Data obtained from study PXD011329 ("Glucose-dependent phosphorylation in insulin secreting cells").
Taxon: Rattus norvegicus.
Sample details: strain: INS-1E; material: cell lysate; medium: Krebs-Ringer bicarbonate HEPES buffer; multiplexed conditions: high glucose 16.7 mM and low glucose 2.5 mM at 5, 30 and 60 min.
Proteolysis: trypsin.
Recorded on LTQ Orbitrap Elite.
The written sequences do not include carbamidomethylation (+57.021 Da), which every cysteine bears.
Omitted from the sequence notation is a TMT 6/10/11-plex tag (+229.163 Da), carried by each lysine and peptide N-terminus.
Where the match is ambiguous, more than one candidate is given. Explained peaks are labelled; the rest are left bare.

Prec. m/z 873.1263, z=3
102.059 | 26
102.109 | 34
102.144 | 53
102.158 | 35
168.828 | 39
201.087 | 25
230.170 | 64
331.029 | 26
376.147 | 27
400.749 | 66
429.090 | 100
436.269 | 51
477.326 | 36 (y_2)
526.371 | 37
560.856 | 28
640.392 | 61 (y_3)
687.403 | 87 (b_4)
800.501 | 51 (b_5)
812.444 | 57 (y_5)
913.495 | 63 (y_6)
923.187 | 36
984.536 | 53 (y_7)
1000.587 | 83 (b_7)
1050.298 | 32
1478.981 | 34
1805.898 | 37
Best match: ACLLIAEMSSAGSLATGDYTK
Match probability: 0.90
Chemical formula: C107[13C]8H191N25[15N]2O37S2; Monoisotopic mass: 2616.3545 Da; Precursor mass error: +1.0 ppm; Explained intensity: 39%; From protein: Uridine 5'-monophosphate synthase (Umps, A0ABK0M2N2); Location: 364-384; Precursor neutral mass: 2616.357 Da; Stretches of unproven order: A1-L4, A6-E7, M8-L14, G17-D18, T20-K21